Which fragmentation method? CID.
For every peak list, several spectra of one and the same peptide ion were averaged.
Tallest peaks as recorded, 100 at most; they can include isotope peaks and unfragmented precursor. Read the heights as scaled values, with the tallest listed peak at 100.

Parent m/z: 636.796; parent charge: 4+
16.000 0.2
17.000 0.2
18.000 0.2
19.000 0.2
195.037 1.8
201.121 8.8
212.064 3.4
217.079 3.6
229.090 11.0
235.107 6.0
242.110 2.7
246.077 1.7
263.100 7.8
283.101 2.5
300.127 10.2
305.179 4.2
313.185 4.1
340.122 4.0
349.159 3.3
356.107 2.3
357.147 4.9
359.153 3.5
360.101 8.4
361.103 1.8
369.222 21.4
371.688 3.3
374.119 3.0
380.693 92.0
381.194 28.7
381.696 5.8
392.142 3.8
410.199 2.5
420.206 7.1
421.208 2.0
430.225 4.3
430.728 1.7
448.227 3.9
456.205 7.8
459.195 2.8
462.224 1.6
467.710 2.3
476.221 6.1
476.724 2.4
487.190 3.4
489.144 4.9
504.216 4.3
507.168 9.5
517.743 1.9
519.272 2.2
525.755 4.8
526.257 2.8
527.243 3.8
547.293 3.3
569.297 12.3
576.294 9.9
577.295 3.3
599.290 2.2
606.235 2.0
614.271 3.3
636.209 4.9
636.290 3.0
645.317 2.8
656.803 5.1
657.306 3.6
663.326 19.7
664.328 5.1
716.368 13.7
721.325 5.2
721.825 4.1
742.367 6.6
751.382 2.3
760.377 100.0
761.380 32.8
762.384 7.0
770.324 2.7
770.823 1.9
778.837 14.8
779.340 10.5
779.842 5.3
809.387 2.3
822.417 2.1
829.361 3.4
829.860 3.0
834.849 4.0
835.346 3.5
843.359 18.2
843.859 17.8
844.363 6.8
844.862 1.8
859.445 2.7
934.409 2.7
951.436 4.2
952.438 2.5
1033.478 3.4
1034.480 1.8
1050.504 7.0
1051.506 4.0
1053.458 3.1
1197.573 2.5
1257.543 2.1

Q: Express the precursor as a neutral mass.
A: Subtract 1.00728 from the m/z and multiply the result by 4: 2543.155 Da.

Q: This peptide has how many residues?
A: A total of 24 residues.

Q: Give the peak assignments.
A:
- 305.179: y(3)
- 420.206: y(4)
- 519.272: y(5)
- 576.294: y(6)
- 663.326: y(7)
- 760.377: y(8)
- 380.693: y(8)++
- 859.445: y(9)
- 430.225: y(9)++
- 229.090: b(2)
- 300.127: b(3)
- 357.147: b(4)
- 504.216: b(5)
- 951.436: b(9)
- 476.221: b(9)++
- 1050.504: b(10)
- 525.755: b(10)++
- 1197.573: b(11)
- 599.290: b(11)++
- 656.803: b(12)++
- 721.325: b(13)++
- 778.837: b(14)++
- 843.359: b(15)++
- 645.317: y(7)-H2O
- 742.367: y(8)-H2O
- 371.688: y(8)-H2O++
- 212.064: b(2)-NH3
- 283.101: b(3)-NH3
- 340.122: b(4)-NH3
- 487.190: b(5)-NH3
- 934.409: b(9)-NH3
- 467.710: b(9)-NH3++
- 1033.478: b(10)-NH3
- 770.324: b(14)-NH3++
- 834.849: b(15)-NH3++
- 235.107: FD-CO internal
- 242.110: PSG internal
- 263.100: FD internal
- 313.185: NVV internal
- 349.159: PHN internal
- 356.107: EDE-H2O internal
- 359.153: SGVD internal
- 360.101: DED internal
- 374.119: EDE internal
- 392.142: FDE internal
- 448.227: PHNV internal
- 456.205: PSGVD internal
- 489.144: DEDE internal
- 507.168: FDED internal
- 527.243: PSGVDA internal
- 547.293: PHNVV internal
- 361.103: DED internal M+1
- 381.194: y(8)++ M+1
- 381.696: y(8)++ M+2
- 421.208: y(4) M+1
- 430.728: y(9)++ M+1
- 476.724: b(9)++ M+1
- 526.257: b(10)++ M+1
- 577.295: y(6) M+1
- 657.306: b(12)++ M+1
- 664.328: y(7) M+1
- 721.825: b(13)++ M+1
- 761.380: y(8) M+1
- 762.384: y(8) M+2
- 770.823: b(14)-NH3++ M+1
- 779.340: b(14)++ M+1
- 779.842: b(14)++ M+2
- 835.346: b(15)-NH3++ M+1
- 843.859: b(15)++ M+1
- 844.363: b(15)++ M+2
- 844.862: b(15)++ M+3
- 952.438: b(9) M+1
- 1034.480: b(10)-NH3 M+1
- 1051.506: b(10) M+1

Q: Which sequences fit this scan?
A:
#1 NNAGFPHNVVFDEDEVPSGVDASK: 99%

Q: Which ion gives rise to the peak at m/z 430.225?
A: Identity of m/z 430.225: y(9)++ - the last 9 residues (VPSGVDASK), charge 2+.

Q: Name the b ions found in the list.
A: b2, b3, b4, b5, b9, b10, b11, b12, b13, b14 and b15.

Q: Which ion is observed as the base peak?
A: Identity of m/z 760.377: y(8) - the last 8 residues (PSGVDASK), charge 1+.

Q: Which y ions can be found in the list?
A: y3, y4, y5, y6, y7, y8 and y9.